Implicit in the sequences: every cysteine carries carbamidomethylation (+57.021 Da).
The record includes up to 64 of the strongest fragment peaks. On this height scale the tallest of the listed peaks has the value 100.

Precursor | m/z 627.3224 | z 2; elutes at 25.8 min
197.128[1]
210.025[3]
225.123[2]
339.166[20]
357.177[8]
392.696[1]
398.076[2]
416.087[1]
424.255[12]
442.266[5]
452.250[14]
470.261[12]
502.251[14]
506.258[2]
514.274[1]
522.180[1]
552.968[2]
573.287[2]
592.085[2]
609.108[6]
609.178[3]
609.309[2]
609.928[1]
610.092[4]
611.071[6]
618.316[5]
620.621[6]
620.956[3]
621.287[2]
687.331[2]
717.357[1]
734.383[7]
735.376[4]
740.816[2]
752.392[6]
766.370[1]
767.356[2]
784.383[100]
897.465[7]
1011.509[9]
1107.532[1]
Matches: {"ELNLPNAPEEK": "very strong, 99%"}
PTMs: none
Calculated mass: 1252.6299 Da
Precursor error: +0.3 ppm
Observed mass: 1252.630 Da
Order taken from the database: E1-L2, P8-E10
Peak identities: 225.123 (b2-H2O+); 339.166 (b3-H2O+); 357.177 (b3+); 392.696 (y7++); 442.266 (a4+); 452.250 (b4-H2O+); 470.261 (b4+); 502.251 (y4+); 506.258 (y9++); 573.287 (y5+); 618.316 (precursor-H2O++); 687.331 (y6+); 734.383 (b7-H2O+); 752.392 (b7+); 766.370 (y7-H2O+); 767.356 (y7-NH3+); 784.383 (y7+); 897.465 (y8+); 1011.509 (y9+); 1107.532 (b10+)

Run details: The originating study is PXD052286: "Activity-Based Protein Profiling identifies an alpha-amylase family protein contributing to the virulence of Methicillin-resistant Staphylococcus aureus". organism=Staphylococcus aureus. The sample: strain: USA300 JE2; material: cells; medium: tryptic soy agar with 100 mM MgCl2; time: 24 h growth; extract: streptavidin enrichment of probe-labelled proteins. Protease for the digest: trypsin. Data were collected with CID fragmentation on LTQ Orbitrap.